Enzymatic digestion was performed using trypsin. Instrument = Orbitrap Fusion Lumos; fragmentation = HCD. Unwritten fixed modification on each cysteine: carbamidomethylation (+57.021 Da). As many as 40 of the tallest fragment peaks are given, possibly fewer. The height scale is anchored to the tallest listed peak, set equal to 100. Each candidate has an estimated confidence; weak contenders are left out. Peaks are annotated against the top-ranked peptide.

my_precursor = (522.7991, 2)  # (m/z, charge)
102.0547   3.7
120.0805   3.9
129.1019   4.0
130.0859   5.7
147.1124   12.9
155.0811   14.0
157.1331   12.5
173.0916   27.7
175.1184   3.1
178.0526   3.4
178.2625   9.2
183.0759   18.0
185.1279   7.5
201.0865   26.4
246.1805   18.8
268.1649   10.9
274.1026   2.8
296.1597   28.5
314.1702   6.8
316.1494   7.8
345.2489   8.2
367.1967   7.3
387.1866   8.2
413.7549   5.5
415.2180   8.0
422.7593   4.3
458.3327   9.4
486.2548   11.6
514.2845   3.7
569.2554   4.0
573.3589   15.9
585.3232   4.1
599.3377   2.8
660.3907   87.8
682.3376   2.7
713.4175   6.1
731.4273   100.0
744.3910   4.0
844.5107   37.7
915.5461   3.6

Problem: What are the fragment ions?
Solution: 731.43: y(7), 660.39: y(6), 844.51: y(8), 296.16: b(3)-H2O, 173.09: a(2), 201.09: b(2), 246.18: y(2), 183.08: b(2)-H2O, 573.36: y(5), 147.11: y(1), 157.13: internal AL-CO, 458.33: y(4), 345.25: y(3), 387.19: internal LASD, 415.22: internal SDLV, 316.15: internal SDL, 185.13: internal AL, 367.20: b(4)-H2O, 314.17: b(3), 713.42: y(7)-H2O, 130.09: y(1)-NH3, 413.75: y(8)-H2O++, 422.76: y(8)++, 569.26: b(6)-H2O, 129.10: y(1)-H2O, 514.28: parent-NH3++, 102.05: a(1), 915.55: y(9), 274.10: internal ASD, 682.34: b(7)-H2O

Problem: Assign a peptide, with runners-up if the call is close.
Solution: EALASDLVVK
Match confidence: high

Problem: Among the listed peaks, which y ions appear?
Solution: y1, y2, y3, y4, y5, y6, y7, y8 and y9.

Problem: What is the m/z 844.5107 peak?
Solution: The peak at m/z 844.5107 is assigned to y(8), which represents the last 8 residues (LASDLVVK), charge 1+.

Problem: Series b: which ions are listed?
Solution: b2 and b3.